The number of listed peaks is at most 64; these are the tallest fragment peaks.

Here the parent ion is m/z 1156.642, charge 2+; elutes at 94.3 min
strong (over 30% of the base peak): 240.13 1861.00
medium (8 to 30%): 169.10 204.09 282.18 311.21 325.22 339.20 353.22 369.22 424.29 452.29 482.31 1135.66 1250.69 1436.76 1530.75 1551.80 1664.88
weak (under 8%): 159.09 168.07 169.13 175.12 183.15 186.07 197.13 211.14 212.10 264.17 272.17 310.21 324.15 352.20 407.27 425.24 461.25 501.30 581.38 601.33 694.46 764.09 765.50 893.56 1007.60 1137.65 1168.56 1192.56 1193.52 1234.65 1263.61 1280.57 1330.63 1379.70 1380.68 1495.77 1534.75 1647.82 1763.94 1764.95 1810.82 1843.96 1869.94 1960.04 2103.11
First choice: LPAAVPVLDWDQNQALVLPPR (secure)
Share of listed intensity explained: 83%
Backbone bonds with an ion: 19 of 20
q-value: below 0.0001
Precursor neutral mass: 2311.269 Da
Identified fragments:
| m/z | ion |
|---|---|
| 159.09 | imm. W |
| 169.10 | int PA |
| 169.13 | int VP-CO |
| 175.12 | y1 |
| 183.15 | a2 |
| 197.13 | int VP |
| 211.14 | b2 |
| 240.13 | int PAA |
| 264.17 | b3-H2O |
| 272.17 | y2 |
| 282.18 | b3 |
| 310.21 | int PVL |
| 325.22 | a4 |
| 339.20 | int PAAV |
| 352.20 | y3-NH3 |
| 353.22 | b4 |
| 369.22 | y3 |
| 407.27 | int VLPP |
| 424.29 | a5 |
| 425.24 | int PVLD |
| 452.29 | b5 |
| 482.31 | y4 |
| 581.38 | y5 |
| 694.46 | y6 |
| 765.50 | y7 |
| 893.56 | y8 |
| 1007.60 | y9 |
| 1135.66 | y10 |
| 1250.69 | y11 |
| 1436.76 | y12 |
| 1530.75 | b14-NH3 |
| 1534.75 | y13-NH3 |
| 1551.80 | y13 |
| 1664.88 | y14 |
| 1763.94 | y15 |
| 1764.95 | y15 iso1 |
| 1843.96 | y16-NH3 |
| 1861.00 | y16 |
| 1960.04 | y17 |

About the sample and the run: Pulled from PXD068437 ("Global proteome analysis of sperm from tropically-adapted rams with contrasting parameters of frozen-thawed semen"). Sample origin: Ovis aries. Conditions of this sample: strain: hair sheep. Cleavage enzyme: trypsin. Instrument = Q Exactive Plus.